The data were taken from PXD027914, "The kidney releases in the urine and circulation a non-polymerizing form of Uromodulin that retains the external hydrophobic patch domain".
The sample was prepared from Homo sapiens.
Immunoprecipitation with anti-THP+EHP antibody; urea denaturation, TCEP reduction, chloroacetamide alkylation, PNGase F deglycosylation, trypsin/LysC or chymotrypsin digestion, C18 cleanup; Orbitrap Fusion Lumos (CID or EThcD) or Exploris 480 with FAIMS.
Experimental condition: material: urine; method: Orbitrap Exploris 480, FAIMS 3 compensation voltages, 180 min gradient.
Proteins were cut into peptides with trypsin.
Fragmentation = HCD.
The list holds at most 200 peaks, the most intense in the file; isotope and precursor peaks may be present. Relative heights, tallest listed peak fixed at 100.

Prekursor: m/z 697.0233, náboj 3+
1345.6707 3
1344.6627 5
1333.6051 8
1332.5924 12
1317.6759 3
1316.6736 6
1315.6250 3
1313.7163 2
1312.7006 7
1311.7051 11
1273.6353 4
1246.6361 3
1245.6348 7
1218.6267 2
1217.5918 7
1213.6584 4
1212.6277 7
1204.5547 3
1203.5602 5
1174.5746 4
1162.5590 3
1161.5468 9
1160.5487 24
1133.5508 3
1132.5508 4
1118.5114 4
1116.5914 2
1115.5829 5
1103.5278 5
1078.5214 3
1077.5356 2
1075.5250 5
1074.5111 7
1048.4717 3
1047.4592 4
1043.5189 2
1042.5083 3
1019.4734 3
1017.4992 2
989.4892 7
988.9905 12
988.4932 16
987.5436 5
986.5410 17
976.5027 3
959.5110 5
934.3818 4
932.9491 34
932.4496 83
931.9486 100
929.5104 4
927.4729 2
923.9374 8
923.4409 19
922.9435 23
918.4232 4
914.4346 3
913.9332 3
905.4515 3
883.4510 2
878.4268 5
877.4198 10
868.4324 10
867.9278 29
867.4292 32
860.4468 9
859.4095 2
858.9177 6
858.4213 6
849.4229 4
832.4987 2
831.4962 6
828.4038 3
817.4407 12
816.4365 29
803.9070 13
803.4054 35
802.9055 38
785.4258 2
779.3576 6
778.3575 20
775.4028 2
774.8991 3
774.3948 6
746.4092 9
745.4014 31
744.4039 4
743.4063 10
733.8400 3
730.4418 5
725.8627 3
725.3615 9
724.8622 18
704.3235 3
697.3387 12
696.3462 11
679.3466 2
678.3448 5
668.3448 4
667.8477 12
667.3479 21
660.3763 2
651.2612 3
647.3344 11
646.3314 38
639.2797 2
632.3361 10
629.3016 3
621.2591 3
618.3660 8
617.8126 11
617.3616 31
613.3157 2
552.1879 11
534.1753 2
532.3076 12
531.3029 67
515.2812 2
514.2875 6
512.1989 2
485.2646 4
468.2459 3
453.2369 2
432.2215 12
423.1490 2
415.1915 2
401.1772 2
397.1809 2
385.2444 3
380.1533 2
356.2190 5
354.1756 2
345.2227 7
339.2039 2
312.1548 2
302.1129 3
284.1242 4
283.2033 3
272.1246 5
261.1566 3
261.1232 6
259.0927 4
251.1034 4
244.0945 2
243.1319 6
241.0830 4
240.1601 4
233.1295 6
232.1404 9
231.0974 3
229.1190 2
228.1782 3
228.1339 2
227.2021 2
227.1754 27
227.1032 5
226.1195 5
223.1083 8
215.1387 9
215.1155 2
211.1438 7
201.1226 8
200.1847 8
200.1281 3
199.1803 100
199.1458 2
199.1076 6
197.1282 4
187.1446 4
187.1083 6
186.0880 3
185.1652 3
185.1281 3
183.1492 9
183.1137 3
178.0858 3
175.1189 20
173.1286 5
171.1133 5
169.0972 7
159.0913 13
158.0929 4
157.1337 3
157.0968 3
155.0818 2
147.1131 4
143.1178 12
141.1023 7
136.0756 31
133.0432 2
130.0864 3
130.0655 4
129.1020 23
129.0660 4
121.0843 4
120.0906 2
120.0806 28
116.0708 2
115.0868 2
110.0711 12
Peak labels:
129.1020  internal GV-CO
143.1178  internal GL-CO
157.0968  internal GV
157.1337  internal LA-CO
158.0929  y1-NH3
159.0913  imm. W
171.1133  internal GL
175.1189  y1
185.1281  internal LA
197.1282  internal VP
199.1076  internal PE-CO
199.1803  a2
200.1847  a2 13C
215.1155  y2-NH3
215.1387  internal IE-CO
227.1032  internal PE
227.1754  b2
228.1782  b2 13C
231.0974  internal EE-CO
232.1404  y2
241.0830  internal EE-H2O
243.1319  internal IE
259.0927  internal EE
284.1242  internal PEG
302.1129  internal DW
345.2227  y3
356.2190  b3
423.1490  internal EGVD(+21.98)
468.2459  internal PEGLA
485.2646  b4
531.3029  y4
532.3076  y4 13C
629.3016  y5-NH3
646.3314  y5
647.3344  y5 13C
724.8622  y13^2
725.3615  y13^2 13C
725.8627  y13^2 13C2
745.4014  y6
746.4092  y6 13C
774.3948  y14^2
774.8991  y14^2 13C
775.4028  y14^2 13C2
778.3575  b7
779.3576  b7 13C
802.9055  y15^2
803.4054  y15^2 13C
803.9070  y15^2 13C2
816.4365  y7
817.4407  y7 13C
858.4213  y16-H2O^2
858.9177  y16-H2O^2 13C
867.4292  y16^2
867.9278  y16^2 13C
868.4324  y16^2 13C2
877.4198  b8
878.4268  b8 13C
922.9435  y17-H2O^2
923.4409  y17-H2O^2 13C
923.9374  y17-H2O^2 13C2
929.5104  y8
931.9486  y17^2
932.4496  y17^2 13C
932.9491  y17^2 13C2
986.5410  y9
987.5436  y9 13C
988.4932  y18^2
988.9905  y18^2 13C
989.4892  y18^2 13C2
1075.5250  a10
1103.5278  b10
1115.5829  y10
1116.5914  y10 13C
1132.5508  a11
1133.5508  a11 13C
1160.5487  b11
1161.5468  b11 13C
1162.5590  b11 13C2
1212.6277  y11
1245.6348  a12
1246.6361  a12 13C
1273.6353  b12
1311.7051  y12
1312.7006  y12 13C
1316.6736  a13
1317.6759  a13 13C
1344.6627  b13
1345.6707  b13 13C
First choice: LIEEGVDVPEGLAVDWIGR, carrying a sodium ion in place of a proton (+21.982 Da) at an undetermined site
ID confidence: 0.90
Source protein: Pro-epidermal growth factor (EGF, P01133)
Position in protein: 549-567
Taxon: Homo sapiens